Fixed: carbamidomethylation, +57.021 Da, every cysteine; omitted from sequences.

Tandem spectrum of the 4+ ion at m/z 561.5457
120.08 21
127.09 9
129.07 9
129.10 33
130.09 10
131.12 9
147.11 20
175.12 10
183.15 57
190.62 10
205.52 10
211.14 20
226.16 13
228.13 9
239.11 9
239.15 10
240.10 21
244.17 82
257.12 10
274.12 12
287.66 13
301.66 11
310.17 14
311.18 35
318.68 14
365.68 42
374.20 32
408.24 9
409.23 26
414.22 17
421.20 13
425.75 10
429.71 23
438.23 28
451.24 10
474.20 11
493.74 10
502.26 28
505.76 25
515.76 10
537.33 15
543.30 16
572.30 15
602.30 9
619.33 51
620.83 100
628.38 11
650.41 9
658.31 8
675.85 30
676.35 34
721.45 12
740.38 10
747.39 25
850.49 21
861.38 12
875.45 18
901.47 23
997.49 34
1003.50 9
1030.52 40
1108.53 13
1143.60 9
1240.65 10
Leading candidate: GPRPPNQQQPIEGTDRVEPK
Certainty: 99%
PTMs: none; Chemical formula: C95H155N31O32; Calculated mass: 2242.1454 Da; Precursor error: +3.7 ppm; Cleavages seen: 12 of 19; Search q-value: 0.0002; Species: Homo sapiens; Precursor neutral mass: 2242.154 Da
Ion assignments: a2 at 127.09; y1-H2O at 129.10; y1-NH3 at 130.09; y1 at 147.11; internal-PI-CO at 183.15; internal-PI at 211.14; y2-H2O at 226.16; y2 at 244.17; internal-QQ at 257.12; b6-NH3++ at 301.66; b6++ at 310.17; b3 at 311.18; b7-NH3++ at 365.68; b7++ at 374.20; b4 at 408.24; y11+++ at 414.22; b8-NH3++ at 429.71; b8++ at 438.23; y8++ at 451.24; b9-NH3++ at 493.74; b9++ at 502.26; y9++ at 515.76; y10++ at 572.30; b6-NH3 at 602.30; b6 at 619.33; y11++ at 620.83; y5 at 628.38; y12-H2O++ at 675.85; y12-NH3++ at 676.35; y13-NH3++ at 740.38; b7 at 747.39; b8 at 875.45; y8 at 901.47; b9 at 1003.50; y9 at 1030.52; y10 at 1143.60; y11 at 1240.65

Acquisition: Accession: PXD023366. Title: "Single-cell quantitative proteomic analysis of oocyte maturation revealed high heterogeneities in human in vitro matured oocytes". In terms of species, the sample is from Homo sapiens. Experimental condition: material: oocyte (single cell); time: metaphase II; treatment: in vitro maturation. Digestion protease: trypsin. Fragmentation: HCD; instrument: Q Exactive HF.